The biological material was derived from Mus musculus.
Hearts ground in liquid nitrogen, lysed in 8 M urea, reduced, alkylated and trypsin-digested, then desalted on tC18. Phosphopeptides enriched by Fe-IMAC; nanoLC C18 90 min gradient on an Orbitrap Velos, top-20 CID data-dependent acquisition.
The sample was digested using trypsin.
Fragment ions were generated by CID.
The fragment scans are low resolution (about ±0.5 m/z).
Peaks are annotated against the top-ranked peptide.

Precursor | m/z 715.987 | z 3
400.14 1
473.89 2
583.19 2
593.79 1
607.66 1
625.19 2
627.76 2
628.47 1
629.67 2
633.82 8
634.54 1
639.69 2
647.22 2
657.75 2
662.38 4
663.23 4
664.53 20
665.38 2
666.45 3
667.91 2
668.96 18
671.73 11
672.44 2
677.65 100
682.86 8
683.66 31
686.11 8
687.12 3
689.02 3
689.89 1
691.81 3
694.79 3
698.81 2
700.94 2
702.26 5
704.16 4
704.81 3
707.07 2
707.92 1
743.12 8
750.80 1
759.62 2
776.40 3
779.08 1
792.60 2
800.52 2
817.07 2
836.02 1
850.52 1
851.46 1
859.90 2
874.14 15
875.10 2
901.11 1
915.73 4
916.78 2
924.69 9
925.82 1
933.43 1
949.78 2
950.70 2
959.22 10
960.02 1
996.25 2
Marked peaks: y5 662.38, y6 +N 776.40, y11^2 663.23, b12^2 686.11, b13^2 +N 743.12, b15^2 +DM[Oxidation] 874.14, b16^2 +T 924.69, b12-NH3^2 677.65, b17-H3PO4^2 959.22, p-H3PO4^3 683.66
Rank 1: YKAISEELDHALNDM[Oxidation]TS[Phospho]I - likely, 70% or YKAISEELDHALNDM[Oxidation]T[Phospho]SI - long shot, 25%
The peaks do not settle the modification site.
Source protein: Tropomyosin alpha-1 chain (Tpm1, P58771); Location: 267-284; Neutral mass: 2144.939 Da